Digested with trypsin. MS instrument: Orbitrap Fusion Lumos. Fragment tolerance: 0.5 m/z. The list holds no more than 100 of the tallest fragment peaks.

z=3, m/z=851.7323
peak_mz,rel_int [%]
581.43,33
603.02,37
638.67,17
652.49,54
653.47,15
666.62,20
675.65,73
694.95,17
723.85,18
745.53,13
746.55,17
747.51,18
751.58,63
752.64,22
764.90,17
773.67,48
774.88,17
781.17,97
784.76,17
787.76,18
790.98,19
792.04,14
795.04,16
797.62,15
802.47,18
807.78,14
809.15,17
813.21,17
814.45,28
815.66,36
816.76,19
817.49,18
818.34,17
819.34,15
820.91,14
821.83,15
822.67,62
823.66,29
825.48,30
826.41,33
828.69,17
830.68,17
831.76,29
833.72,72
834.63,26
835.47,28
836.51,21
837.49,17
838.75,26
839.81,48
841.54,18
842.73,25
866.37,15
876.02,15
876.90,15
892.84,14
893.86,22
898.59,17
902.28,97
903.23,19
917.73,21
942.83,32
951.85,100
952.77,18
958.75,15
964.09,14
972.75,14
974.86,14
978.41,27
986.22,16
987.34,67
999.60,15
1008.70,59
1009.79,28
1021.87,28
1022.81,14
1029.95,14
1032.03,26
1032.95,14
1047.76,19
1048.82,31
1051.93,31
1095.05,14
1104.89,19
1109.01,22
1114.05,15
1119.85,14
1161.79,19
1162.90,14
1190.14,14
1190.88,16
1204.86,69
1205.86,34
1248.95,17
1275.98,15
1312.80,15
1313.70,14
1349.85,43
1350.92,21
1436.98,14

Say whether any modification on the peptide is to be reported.
Yes, report oxidation on M9.

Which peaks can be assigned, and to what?
y4 581.43, y10++ 603.02, y11++ 638.67, y5 652.49, y5 M+1 653.47, b13++ 675.65, y6 751.58, y6 M+1 752.64, b15++ 773.67, b7 802.47, y7 822.67, y7 M+1 823.66, b8-H2O 841.54, b17++ 902.28, b18++ 951.85, b19++ 987.34, y8 1008.70, y8 M+1 1009.79, b20++ 1051.93, b22++ 1190.14, y10 1204.86, y10 M+1 1205.86, b13 1349.85, b13 M+1 1350.92

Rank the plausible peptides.
DVLSYHSGM[Oxidation]GSQAPVWAVAENYR
How sure: very high, 99%

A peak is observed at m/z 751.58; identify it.
The ion observed at m/z 751.58 is y6. It represents the last 6 residues (VAENYR), charge 1+.

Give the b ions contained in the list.
b7, b13, b15, b17, b18, b19, b20 and b22.